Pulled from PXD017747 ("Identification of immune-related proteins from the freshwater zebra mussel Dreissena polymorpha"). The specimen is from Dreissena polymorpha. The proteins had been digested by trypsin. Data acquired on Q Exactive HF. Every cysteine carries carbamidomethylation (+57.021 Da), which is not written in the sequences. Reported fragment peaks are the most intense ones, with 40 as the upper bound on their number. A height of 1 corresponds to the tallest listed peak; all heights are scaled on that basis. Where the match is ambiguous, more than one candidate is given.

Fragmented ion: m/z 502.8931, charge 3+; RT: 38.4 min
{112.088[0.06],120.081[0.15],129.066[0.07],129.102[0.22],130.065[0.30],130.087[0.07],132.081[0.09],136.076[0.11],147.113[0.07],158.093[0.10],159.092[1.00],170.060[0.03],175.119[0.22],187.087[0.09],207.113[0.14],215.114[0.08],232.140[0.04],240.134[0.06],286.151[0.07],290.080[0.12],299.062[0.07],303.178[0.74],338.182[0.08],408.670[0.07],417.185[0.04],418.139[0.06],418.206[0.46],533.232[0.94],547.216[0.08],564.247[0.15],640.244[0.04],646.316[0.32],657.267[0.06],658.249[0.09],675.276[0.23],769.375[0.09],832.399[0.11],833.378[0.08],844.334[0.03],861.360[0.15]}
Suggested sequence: KECEQWLDDAGR (prob. 0.99)
Modified residues: only the fixed ones | Backbone bonds with an ion: 8 of 11 | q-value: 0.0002 | Measured neutral mass: 1505.657 Da | Residues the ladder does not order: K1-E4
Peak labels: imm(R-NH3) (112.088) | int(AG) (129.066) | y1-NH3+ (158.093) | imm(W) (159.092) | y1+ (175.119) | y2-NH3+ (215.114) | y2+ (232.140) | b2-H2O+ (240.134) | y3-NH3+ (286.151) | int(EC) (290.080) | y3+ (303.178) | int(CEQ) (418.139) | y4+ (418.206) | y5+ (533.232) | b4+ (547.216) | y6+ (646.316) | b5-H2O+ (657.267) | b5-NH3+ (658.249) | b5+ (675.276) | y7+ (832.399) | b6-NH3+ (844.334) | b6+ (861.360)